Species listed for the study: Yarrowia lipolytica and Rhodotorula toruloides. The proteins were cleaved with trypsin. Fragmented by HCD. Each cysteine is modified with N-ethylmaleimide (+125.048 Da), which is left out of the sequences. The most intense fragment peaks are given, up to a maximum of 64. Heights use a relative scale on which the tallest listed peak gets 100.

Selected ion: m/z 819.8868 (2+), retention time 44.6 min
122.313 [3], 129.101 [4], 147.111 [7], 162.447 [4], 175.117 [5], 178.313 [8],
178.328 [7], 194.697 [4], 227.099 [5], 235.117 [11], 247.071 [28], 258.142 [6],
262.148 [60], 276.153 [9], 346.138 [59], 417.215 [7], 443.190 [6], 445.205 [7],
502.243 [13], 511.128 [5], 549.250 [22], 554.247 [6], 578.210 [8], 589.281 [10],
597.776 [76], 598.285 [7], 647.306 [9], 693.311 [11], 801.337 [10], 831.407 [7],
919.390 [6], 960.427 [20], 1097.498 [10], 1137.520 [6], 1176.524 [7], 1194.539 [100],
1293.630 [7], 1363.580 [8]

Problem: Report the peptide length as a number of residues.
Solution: Residue count: 14.

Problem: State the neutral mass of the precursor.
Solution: The m/z less the proton mass (1.00728), all multiplied by 2, is 1637.759 Da.

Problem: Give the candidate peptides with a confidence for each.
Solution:
- MDVVPHEELSPEEK, probability 0.99

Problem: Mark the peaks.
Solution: 129.101 -> y1-H2O; 147.111 -> y1; 227.099 -> internal-PE; 235.117 -> internal-PH; 247.071 -> b2; 258.142 -> y2-H2O; 276.153 -> y2; 346.138 -> b3; 417.215 -> a4; 445.205 -> b4; 502.243 -> y4; 549.250 -> y9²⁺; 589.281 -> y5; 597.776 -> y10²⁺; 647.306 -> y11²⁺; 693.311 -> internal-PHEELS; 831.407 -> y7; 919.390 -> b8-H2O; 960.427 -> y8; 1097.498 -> y9; 1137.520 -> b10; 1176.524 -> y10-H2O; 1194.539 -> y10; 1293.630 -> y11; 1363.580 -> b12

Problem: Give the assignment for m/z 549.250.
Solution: The peak at m/z 549.250 comes from y9²⁺, that is, the last 9 residues (HEELSPEEK), charge 2+.

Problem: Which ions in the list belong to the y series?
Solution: y1, y2, y4, y5, y7, y8, y9, y10 and y11.

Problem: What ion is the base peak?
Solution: At m/z 1194.539: y10, corresponding to the last 10 residues (PHEELSPEEK), charge 1+.

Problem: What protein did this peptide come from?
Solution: Ribose-5-phosphate isomerase (RHTO0S_06e07316g, A0A061AWC4, Rhodotorula toruloides), residues 68 to 81; number of other genes with the same peptide: 1.